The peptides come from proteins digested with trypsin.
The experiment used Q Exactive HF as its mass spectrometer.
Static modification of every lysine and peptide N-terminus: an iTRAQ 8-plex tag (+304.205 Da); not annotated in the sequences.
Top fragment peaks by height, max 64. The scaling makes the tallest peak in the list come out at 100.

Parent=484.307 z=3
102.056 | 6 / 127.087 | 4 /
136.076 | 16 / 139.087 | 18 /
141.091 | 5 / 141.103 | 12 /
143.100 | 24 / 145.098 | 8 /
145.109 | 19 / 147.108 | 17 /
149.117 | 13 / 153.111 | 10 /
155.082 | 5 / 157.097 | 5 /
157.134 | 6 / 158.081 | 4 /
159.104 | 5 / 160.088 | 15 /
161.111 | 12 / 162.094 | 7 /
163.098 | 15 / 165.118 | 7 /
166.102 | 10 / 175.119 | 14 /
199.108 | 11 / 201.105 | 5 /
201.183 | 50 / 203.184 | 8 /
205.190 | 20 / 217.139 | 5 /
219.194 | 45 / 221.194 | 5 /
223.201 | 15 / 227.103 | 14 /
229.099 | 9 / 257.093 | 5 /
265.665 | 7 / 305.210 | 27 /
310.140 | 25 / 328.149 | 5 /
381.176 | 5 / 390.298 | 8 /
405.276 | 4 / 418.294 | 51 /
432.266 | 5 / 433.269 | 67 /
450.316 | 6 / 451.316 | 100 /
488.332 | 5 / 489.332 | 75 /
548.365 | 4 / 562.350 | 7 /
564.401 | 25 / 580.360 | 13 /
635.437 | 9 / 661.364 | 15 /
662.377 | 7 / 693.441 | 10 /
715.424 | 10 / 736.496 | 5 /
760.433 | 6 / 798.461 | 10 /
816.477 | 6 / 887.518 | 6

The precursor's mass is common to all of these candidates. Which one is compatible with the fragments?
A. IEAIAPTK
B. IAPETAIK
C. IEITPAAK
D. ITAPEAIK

Candidate B, IAPETAIK. How many b and y ions match? 2 for A, 10 for B, 2 for C and 6 for D.

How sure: 95%
Fragment matches:
E immonium	102.06
whole tag	305.21
int(PET-H2O)	310.14
int(PET)	328.15
a1	390.30
b1	418.29
y5²⁺	433.27
y1	451.32
b2	489.33
y2	564.40
y3	635.44
b4	715.42
y4	736.50
b5-H2O	798.46
b5	816.48
b6	887.52